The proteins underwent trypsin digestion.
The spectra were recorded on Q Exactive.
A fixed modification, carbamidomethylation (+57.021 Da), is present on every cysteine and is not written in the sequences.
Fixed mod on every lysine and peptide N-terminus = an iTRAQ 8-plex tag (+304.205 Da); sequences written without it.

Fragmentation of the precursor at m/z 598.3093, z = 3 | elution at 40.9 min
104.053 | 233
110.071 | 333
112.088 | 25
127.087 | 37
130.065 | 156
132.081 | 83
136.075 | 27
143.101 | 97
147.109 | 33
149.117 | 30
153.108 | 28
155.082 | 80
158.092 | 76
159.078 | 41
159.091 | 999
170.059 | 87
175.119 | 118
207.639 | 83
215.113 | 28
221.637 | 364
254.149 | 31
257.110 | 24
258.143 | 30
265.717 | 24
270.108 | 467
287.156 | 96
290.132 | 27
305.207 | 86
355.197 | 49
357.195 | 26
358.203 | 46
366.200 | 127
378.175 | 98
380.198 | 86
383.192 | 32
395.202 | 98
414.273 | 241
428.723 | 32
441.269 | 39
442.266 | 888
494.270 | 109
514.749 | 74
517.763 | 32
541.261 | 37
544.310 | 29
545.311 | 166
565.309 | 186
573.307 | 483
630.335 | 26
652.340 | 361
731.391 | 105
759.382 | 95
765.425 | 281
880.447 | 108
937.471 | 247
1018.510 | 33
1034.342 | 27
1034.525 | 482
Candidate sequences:
#1 HMWPGDLSAVYGR, probability 0.99
PTMs: only the fixed ones; Precursor error: +1.5 ppm; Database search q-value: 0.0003; Observed mass: 1791.906 Da; Stretches of unproven order: Y11-G12
Interpreted peaks: 104.053 Imm-M, 110.071 Imm-H, 112.088 Imm-R-NH3, 127.087 int(PG-CO), 136.075 Imm-Y, 155.082 int(PG), 158.092 y(1)-NH3, 159.091 Imm-W, 175.119 y(1), 215.113 y(2)-NH3, 221.637 b(1)^2+, 258.143 int(SAV), 270.108 int(PGD), 287.156 b(2)^2+, 378.175 y(3)-NH3, 380.198 b(3)^2+, 383.192 int(PGDL), 395.202 y(3), 414.273 a(1), 428.723 b(4)^2+, 442.266 b(1), 494.270 y(4), 514.749 b(6)^2+, 517.763 y(10)^2+, 541.261 int(PGDLSA), 545.311 a(2), 565.309 y(5), 573.307 b(2), 652.340 y(6), 731.391 a(3), 759.382 b(3), 765.425 y(7), 880.447 y(8), 937.471 y(9), 1034.525 y(10)